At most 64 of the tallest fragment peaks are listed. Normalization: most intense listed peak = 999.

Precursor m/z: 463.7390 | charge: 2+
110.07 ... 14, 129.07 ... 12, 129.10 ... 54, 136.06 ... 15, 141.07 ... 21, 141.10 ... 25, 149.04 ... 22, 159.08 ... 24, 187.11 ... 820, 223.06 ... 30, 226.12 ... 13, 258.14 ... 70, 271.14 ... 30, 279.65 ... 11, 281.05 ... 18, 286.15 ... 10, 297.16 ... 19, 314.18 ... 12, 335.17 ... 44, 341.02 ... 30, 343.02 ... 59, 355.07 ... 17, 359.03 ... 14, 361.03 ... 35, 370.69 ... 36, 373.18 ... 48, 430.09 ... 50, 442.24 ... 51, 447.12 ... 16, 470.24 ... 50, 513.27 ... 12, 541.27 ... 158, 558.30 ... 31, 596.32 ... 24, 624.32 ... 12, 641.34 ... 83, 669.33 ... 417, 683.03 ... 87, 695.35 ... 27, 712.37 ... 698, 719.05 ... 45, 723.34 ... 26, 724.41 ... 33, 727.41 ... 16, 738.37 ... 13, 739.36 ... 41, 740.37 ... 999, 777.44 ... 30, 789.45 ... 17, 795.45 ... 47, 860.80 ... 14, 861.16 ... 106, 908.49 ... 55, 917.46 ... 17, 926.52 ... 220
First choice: RESPAQAPA
Probability: 0.99
Modified residues: none; Precursor mass error: +1.8 ppm; Bond coverage: 6 of 8; Protein: DDRGK domain-containing protein 1 (DDRGK1, Q96HY6); Position in protein: 306-314; Organism: Homo sapiens
Marked peaks:
  740.37 b7
  187.11 y2
  712.37 a7
  669.33 b6
  541.27 b5
  641.34 a6
  258.14 y3
  442.24 a4
  470.24 b4
  373.18 b3
  335.17 b6^2+
  370.69 b7^2+
  271.14 b5^2+
  723.34 b7-NH3
  297.16 int(PAQ)
  513.27 a5
  286.15 b2
Further peaks fit a co-eluting peptide: KANPNAKAL (2+), giving b3 314.18, b6 596.32, b7 724.41, y7 727.41, b8 795.45

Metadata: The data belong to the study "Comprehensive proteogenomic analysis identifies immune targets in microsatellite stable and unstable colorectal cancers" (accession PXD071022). The biological source of the sample is Homo sapiens. Sample conditions: material: primary tumor tissue (large intestine); clinical group: colorectal adenocarcinoma; extract: HLA class I peptides (W6/32 immunoprecipitation). Enzyme: none (no digestion step). Acquisition was done on Orbitrap Ascend.